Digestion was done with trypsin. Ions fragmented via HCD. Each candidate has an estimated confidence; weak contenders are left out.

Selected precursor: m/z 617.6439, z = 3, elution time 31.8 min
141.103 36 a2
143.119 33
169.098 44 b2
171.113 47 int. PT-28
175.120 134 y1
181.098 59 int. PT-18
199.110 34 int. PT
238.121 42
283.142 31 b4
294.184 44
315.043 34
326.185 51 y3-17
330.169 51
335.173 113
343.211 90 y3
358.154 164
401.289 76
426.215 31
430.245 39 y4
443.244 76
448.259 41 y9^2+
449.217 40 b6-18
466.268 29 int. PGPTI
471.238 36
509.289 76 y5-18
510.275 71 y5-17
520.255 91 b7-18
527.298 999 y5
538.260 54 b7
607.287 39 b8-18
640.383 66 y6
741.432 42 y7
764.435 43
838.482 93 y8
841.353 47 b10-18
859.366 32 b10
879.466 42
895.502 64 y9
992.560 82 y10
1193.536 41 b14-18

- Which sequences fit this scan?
    PAGGPSASM(ox)SPGPTIPSPAR (confidence 0.99)

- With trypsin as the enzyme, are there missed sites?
  None present.

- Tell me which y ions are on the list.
  y1, y3, y4, y5, y6, y7, y8, y9 and y10.

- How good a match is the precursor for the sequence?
  The error is +5.7 ppm, given a calculated m/z of 617.6404.

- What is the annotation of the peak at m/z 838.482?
  The peak at m/z 838.482 comes from y8, that is, the last 8 residues (PTIPSPAR), charge 1+.